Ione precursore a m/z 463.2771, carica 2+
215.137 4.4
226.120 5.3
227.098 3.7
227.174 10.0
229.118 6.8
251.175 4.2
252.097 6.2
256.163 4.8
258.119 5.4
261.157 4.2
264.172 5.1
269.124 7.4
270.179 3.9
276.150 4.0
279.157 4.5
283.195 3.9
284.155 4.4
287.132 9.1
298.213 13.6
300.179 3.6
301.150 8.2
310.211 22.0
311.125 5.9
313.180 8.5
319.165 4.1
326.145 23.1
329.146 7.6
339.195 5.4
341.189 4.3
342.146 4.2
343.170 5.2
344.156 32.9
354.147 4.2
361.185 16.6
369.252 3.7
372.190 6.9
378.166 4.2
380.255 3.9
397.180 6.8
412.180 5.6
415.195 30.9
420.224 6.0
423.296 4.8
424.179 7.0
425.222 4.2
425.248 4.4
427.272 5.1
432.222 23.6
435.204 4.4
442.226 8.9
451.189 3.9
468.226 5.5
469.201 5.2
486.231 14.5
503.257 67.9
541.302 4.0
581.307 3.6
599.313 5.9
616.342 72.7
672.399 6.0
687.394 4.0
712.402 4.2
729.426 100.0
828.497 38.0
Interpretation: PVLLAAGER (99%)
Elemental formula: C41H72N12O12 | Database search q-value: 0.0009 | Neutral mass: 924.540 Da | Cleavage: one end was not made by the enzyme
Fragment matches:
- LL internal, 227.174
- y2-NH3, 287.132
- LLA internal, 298.213
- b3, 310.211
- AAGE internal, 329.146
- y3-H2O, 343.170
- y3-NH3, 344.156
- y3, 361.185
- LLAA internal, 369.252
- y4-NH3, 415.195
- b4, 423.296
- y4, 432.222
- y5-NH3, 486.231
- y5, 503.257
- y6-NH3, 599.313
- y6, 616.342
- y7-NH3, 712.402
- y7, 729.426
- y8, 828.497

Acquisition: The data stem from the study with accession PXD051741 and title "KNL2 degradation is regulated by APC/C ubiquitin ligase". Organism: Arabidopsis thaliana. The sample: extract: IgG bead affinity purification, in-gel tryptic digest. Peptides were produced with trypsin as the protease. MS instrument: maXis.